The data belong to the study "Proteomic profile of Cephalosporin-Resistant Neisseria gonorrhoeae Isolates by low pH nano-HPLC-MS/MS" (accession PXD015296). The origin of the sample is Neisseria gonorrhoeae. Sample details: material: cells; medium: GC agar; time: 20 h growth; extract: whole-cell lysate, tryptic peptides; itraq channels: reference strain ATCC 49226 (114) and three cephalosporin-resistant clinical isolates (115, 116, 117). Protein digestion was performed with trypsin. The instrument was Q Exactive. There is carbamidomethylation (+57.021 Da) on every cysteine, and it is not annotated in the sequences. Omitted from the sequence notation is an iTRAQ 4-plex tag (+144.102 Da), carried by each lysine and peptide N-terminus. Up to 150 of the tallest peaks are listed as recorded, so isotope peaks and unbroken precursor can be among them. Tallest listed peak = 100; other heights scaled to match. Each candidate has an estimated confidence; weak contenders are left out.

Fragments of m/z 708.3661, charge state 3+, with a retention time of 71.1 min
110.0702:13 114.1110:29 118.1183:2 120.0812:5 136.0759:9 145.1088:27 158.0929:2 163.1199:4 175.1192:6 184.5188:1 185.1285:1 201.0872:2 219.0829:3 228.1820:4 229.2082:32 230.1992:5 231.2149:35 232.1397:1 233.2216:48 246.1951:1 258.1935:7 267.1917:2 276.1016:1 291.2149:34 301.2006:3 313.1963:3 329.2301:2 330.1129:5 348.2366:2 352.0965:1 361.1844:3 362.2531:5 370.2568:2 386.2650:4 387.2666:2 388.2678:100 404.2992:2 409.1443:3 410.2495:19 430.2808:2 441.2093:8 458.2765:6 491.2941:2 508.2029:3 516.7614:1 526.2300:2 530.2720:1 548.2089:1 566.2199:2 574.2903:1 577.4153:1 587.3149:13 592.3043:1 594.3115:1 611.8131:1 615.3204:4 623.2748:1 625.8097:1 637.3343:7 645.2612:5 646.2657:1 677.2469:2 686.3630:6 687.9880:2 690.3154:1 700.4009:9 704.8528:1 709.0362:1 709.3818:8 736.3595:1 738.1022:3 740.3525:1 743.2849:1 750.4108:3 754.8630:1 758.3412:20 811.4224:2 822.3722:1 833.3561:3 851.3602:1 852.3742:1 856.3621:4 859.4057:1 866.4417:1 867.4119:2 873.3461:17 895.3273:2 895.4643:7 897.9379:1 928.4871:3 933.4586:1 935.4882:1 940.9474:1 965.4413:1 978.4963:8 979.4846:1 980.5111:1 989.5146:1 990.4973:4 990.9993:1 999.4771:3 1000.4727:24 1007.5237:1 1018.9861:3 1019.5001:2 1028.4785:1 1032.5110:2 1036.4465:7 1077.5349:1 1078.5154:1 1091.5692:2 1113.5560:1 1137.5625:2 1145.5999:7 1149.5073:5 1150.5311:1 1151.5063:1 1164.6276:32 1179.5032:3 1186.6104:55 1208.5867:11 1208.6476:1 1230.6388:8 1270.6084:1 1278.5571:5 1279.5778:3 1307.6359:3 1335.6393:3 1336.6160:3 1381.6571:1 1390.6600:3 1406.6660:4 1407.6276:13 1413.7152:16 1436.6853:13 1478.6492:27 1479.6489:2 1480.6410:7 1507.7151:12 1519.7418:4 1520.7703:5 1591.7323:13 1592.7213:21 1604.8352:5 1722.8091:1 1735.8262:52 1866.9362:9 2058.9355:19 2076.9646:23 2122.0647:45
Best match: IAEELYDLHGEAIDPK, carrying a sodium ion in place of a proton (+21.982 Da) at an undetermined site (high, 90%)
Assignments: 110.0702 -> immonium H | 114.1110 -> reporter | 136.0759 -> immonium Y | 145.1088 -> intact tag | 230.1992 -> a1 | 258.1935 -> b1 | 291.2149 -> y1 | 329.2301 -> b2 | 370.2568 -> y2-H2O | 388.2678 -> y2 | 430.2808 -> a3 | 458.2765 -> b3 | 516.7614 -> y8++ | 587.3149 -> b4 | 700.4009 -> b5 | 859.4057 -> b14-H2O++ | 895.4643 -> y7 | 897.9379 -> y14++ | 933.4586 -> y15++ | 978.4963 -> b7 | 1032.5110 -> y8 | 1091.5692 -> b8 | 1145.5999 -> y9 | 1406.6660 -> y11-NH3 | 1436.6853 -> b11 | 1507.7151 -> b12 | 1519.7418 -> y12-NH3 | 1735.8262 -> b14